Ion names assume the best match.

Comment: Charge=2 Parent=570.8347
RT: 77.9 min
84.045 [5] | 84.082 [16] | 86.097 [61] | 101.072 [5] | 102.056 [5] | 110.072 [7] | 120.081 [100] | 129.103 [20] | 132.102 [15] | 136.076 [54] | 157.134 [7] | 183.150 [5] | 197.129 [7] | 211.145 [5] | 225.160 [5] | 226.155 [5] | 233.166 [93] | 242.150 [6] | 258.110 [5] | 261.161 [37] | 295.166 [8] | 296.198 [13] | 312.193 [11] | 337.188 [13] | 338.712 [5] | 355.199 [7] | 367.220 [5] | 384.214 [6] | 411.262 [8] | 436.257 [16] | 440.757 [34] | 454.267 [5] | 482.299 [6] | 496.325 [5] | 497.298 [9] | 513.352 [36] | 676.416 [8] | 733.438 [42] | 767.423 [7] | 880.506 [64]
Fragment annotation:
84.082: imm(K-NH3)
86.097: imm(L/I)
120.081: imm(F)
132.102: y1
136.076: imm(Y)
226.155: internal-PK
233.166: a2
261.161: b2
338.712: y5++
367.220: y6++
440.757: y7++
496.325: y4-NH3
497.298: y8++
513.352: y4
676.416: y5
733.438: y6
880.506: y7
Candidates, best first:
* FLFGYPKRL | 0.99
Mods: none | Theoretical neutral mass: 1139.6492 Da | Cleavages seen: 6 of 8 | Neutral mass: 1139.655 Da | Stretches of unproven order: P6-R8

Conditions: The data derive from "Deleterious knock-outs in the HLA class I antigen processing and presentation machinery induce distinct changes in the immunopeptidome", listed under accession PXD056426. Sample species: Homo sapiens. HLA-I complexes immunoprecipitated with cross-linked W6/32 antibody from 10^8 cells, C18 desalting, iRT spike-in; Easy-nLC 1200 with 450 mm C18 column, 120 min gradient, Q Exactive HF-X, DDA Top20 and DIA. Recorded for this sample: strain: HAP1; material: cultured cells; extract: HLA class I immunopeptides (W6/32 immunoprecipitation). Digestion enzyme: none used. Fragmented by HCD.